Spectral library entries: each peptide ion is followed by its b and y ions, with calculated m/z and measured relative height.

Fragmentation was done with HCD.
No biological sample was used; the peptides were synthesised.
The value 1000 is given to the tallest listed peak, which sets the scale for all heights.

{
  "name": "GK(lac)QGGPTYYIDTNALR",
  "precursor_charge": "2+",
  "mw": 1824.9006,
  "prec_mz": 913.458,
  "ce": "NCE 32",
  "mz": [258.1448, 1440.7118, 689.3577, 965.5051, 1326.6688, 802.4418, 175.1190, 574.3307, 1128.5684, 386.2034, 1383.6903, 1568.7704, 692.3488, 473.2831, 698.3468, 359.2401, 443.2249, 288.2030, 784.8888, 615.3117, 500.2463, 1651.7963, 826.4017, 483.2562, 1229.6161, 1024.4734, 884.9468, 663.8381, 1137.5575, 569.2824, 597.2991, 1252.5845],
  "rel": [1000, 764, 661, 641, 635, 598, 493, 463, 416, 389, 298, 206, 135, 128, 126, 105, 105, 100, 74, 72, 53, 43, 39, 38, 36, 28, 27, 25, 19, 16, 15, 13],
  "annotation": ["b2", "y13", "y6", "y8", "y11", "y7", "y1", "y5", "y9", "b3", "y12", "y14", "y12++", "y4", "b7", "y3", "b4", "y2", "y14++", "y10++", "b5", "b15", "b15++", "y8++", "y10", "b9", "y15++", "y11++", "b10", "b10++", "b6", "b11"]
}

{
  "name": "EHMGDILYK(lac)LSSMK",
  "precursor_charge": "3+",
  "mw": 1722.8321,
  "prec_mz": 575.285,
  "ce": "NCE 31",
  "mz": [565.3014, 683.2817, 452.2173, 928.4808, 796.3658, 147.1128, 765.4175, 570.1977, 959.4291, 365.1853, 267.1088, 464.7440, 278.1533, 398.1493, 1041.5649, 580.2762, 1159.5452, 455.1707],
  "rel": [1000, 872, 856, 724, 601, 549, 526, 441, 295, 276, 254, 230, 209, 142, 82, 53, 42, 11],
  "annotation": ["y5", "b6", "y4", "y7", "b7", "y1", "y6", "b5", "b8", "y3", "b2", "y7++", "y2", "b3", "y8", "b9++", "b9", "b4"]
}

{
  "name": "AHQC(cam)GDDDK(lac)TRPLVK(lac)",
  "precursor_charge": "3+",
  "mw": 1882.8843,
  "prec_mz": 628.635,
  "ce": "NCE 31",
  "mz": [219.1339, 209.1033, 785.4880, 318.2024, 337.1619, 684.4403, 554.2140, 528.3392, 110.0706, 608.3326, 985.6041, 493.3057, 1215.6580, 431.2864, 1100.6310],
  "rel": [1000, 560, 291, 252, 228, 116, 70, 55, 46, 24, 23, 13, 10, 8, 5],
  "annotation": ["y1", "b2", "y6", "y2", "b3", "y5", "b5", "y4", "y1++", "y9++", "y7", "y7++", "y9", "y3", "y8"]
}

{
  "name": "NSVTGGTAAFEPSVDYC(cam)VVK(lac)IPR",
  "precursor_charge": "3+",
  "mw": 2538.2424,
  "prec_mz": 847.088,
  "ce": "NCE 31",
  "mz": [272.1717, 684.4403, 585.3719, 783.5087, 385.2558, 175.1190, 301.1506, 402.1983, 202.0822, 1035.4741, 759.3632, 688.3260, 342.7238, 459.2198, 906.4316, 617.2889, 1433.6543, 516.2413, 1183.0726, 1596.7177, 1219.5590, 293.1896, 1120.0568, 1318.6273, 1132.5270, 1756.7483, 392.2580, 1012.5115],
  "rel": [1000, 793, 689, 568, 453, 236, 216, 162, 144, 136, 133, 96, 95, 85, 71, 65, 34, 32, 29, 21, 16, 14, 8, 8, 3, 2, 2, 2],
  "annotation": ["y2", "y5", "y4", "y6", "y3", "y1", "b3", "b4", "b2", "b11", "b9", "b8", "y5++", "b5", "b10", "b7", "b15", "b6", "b22++", "b16", "b13", "y4++", "y20++", "b14", "b12", "b17", "y6++", "y17++"]
}

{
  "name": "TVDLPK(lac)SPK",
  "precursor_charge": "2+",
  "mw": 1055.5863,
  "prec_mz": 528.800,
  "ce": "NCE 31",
  "mz": [856.4775, 628.3665, 201.1234, 316.1503, 741.4505, 147.1128, 331.1976, 244.1656, 314.6869, 531.3137, 429.2344, 955.5459, 478.2766, 813.4352, 363.7053, 526.2871],
  "rel": [1000, 814, 662, 575, 192, 184, 171, 156, 66, 42, 32, 22, 7, 4, 2, 2],
  "annotation": ["y7", "y5", "b2", "b3", "y6", "y1", "y3", "y2", "y5++", "y4", "b4", "y8", "y8++", "b7", "b6++", "b5"]
}

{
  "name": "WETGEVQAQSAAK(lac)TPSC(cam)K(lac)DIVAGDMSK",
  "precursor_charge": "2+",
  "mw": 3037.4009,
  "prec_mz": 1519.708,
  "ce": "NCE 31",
  "mz": [608.2708, 537.2337, 707.3392, 603.2409, 830.3679, 901.4050, 935.4503, 820.4233, 365.1853, 1029.4636, 702.3093, 1135.5664, 480.2122, 234.1448, 316.1292, 1458.6859, 417.1768, 1559.7336, 474.1983, 872.4128, 1479.6818, 1362.1467, 1187.5327, 147.1128, 1258.5698, 1116.4956, 1280.1052, 1382.6290],
  "rel": [1000, 857, 455, 300, 293, 277, 275, 260, 242, 189, 160, 156, 149, 118, 103, 95, 88, 86, 69, 56, 51, 50, 38, 37, 35, 21, 20, 18],
  "annotation": ["y6", "y5", "y7", "b5", "b7", "b8", "y9", "y8", "y3", "b9", "b6", "y10", "y4", "y2", "b2", "b13", "b3", "b14", "b4", "b16++", "y13", "y25++", "b11", "y1", "b12", "b10", "b23++", "y12"]
}